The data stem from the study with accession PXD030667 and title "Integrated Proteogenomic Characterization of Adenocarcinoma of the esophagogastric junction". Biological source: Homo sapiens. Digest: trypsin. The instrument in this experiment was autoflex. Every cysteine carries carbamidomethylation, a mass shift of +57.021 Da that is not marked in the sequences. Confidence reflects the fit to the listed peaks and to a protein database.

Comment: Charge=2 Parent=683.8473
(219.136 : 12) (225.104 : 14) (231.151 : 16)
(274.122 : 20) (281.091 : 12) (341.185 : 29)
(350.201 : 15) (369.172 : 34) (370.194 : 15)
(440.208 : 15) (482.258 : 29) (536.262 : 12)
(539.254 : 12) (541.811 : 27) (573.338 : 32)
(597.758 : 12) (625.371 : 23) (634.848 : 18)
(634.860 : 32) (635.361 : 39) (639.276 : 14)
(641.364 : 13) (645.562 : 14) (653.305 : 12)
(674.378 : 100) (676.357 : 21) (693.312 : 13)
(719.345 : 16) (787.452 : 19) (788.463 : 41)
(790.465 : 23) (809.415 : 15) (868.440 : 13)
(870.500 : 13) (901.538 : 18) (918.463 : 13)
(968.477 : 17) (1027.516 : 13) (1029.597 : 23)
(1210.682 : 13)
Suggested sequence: S[Phospho]LGELIGTLNAAK [more likely than not]
What each peak is:
(219.136 : 12) [?] (225.104 : 14) [?] (231.151 : 16) [?]
(274.122 : 20) [?] (281.091 : 12) [b2] (341.185 : 29) [?]
(350.201 : 15) [?] (369.172 : 34) [b4-H3PO4] (370.194 : 15) [?]
(440.208 : 15) [?] (482.258 : 29) [b5-H3PO4] (536.262 : 12) [?]
(539.254 : 12) [?] (541.811 : 27) [?] (573.338 : 32) [?]
(597.758 : 12) [?] (625.371 : 23) [?] (634.848 : 18) [?]
(634.860 : 32) [prec-H3PO4²⁺] (635.361 : 39) [prec-H3PO4²⁺ isotope] (639.276 : 14) [?]
(641.364 : 13) [?] (645.562 : 14) [?] (653.305 : 12) [?]
(674.378 : 100) [y7] (676.357 : 21) [?] (693.312 : 13) [b6]
(719.345 : 16) [?] (787.452 : 19) [y8] (788.463 : 41) [?]
(790.465 : 23) [?] (809.415 : 15) [?] (868.440 : 13) [?]
(870.500 : 13) [?] (901.538 : 18) [?] (918.463 : 13) [?]
(968.477 : 17) [?] (1027.516 : 13) [?] (1029.597 : 23) [y10]
(1210.682 : 13) [?]